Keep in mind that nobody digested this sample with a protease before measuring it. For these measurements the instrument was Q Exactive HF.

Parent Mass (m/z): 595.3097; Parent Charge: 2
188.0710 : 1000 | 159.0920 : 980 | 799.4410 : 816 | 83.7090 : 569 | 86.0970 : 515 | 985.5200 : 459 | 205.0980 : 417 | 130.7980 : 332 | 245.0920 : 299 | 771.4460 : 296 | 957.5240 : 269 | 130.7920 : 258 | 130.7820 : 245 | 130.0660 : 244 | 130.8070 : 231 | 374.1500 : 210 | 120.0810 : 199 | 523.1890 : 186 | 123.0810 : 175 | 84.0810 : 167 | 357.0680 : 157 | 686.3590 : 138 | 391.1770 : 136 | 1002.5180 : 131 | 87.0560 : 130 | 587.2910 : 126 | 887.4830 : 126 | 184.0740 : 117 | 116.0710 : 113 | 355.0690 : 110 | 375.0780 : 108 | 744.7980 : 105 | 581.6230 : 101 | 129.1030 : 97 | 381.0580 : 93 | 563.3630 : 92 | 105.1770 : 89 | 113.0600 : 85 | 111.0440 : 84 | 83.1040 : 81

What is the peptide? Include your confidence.
STNQRVLWW
Estimated confidence: high, 99%

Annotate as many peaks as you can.
86.0970 imm. L/I
87.0560 imm. N
159.0920 imm. W
205.0980 y1
391.1770 y2
587.2910 b5
686.3590 b6
771.4460 a7
799.4410 b7
887.4830 y6
957.5240 a8
985.5200 b8

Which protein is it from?
Transmembrane emp24 domain-containing protein 4 (TMED4, Q7Z7H5), residues 190 to 198; number of other genes with the same peptide: 1.

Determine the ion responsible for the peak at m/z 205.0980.
m/z: 205.0980 | Ion: y1 | Description: the last residue (W), charge 1+

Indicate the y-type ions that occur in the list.
y1, y2 and y6.